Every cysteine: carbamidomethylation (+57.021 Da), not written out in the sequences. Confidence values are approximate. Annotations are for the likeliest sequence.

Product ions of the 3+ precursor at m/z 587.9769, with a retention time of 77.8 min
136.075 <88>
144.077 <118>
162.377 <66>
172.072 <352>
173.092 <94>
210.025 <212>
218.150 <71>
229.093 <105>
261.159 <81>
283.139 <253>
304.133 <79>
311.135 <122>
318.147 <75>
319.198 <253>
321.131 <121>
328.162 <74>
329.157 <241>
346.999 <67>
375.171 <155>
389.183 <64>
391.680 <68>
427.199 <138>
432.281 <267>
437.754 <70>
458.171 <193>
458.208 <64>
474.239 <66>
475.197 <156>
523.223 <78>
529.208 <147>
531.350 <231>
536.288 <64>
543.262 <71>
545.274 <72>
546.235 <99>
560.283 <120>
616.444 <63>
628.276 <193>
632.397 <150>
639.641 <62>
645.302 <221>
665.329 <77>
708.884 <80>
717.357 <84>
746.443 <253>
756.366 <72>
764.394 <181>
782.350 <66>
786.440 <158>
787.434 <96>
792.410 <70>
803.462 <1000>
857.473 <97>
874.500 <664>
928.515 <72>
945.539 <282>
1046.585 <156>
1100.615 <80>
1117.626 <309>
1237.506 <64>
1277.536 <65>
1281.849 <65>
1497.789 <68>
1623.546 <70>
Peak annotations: y2 +AK (218.150), y3 +T (319.198), y4 +I (432.281), y5 +V (531.350), y6 +T (632.397), y7 +N (746.443), y8 +G (803.462), y9 +A (874.500), y9^2 (437.754), y10 +A (945.539), y11 +T (1046.585), y12 +A (1117.626), b1 +[+43.0058]-Q (172.072), b2 +G (229.093), b3 +V (328.162), b4 +M[+15.9949] (475.197), b5 +A (546.235), b6 +V (645.302), y8-NH3 (786.440), y9-NH3 (857.473), y10-NH3 (928.515), y15-H2O^2 (708.884), b3-NH3 (311.135), b4-NH3 (458.171), b5-NH3 (529.208), b6-NH3 (628.276), a1 (144.077), int AT (173.092), int GVM[+15.9949] (304.133), int VM[+15.9949]A (318.147), int GVM[+15.9949]A (375.171), int M[+15.9949]AVA (389.183)
Peptide: [+43.0058]-QGVM[+15.9949]AVATAAGNTVITAK
Confidence: 90%
PTMs: carbamylation on the N-terminus and oxidation on M4
Formula: C73H128N22O26S
Calculated monoisotopic mass: 1760.9091 Da
Precursor mass error: -0.1 ppm
Intensity explained: 68%
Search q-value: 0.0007
Residues the ladder does not order: A17-K18

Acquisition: The sample was prepared from Dehalococcoides mccartyi CBDB1. Proteolytic enzyme: trypsin.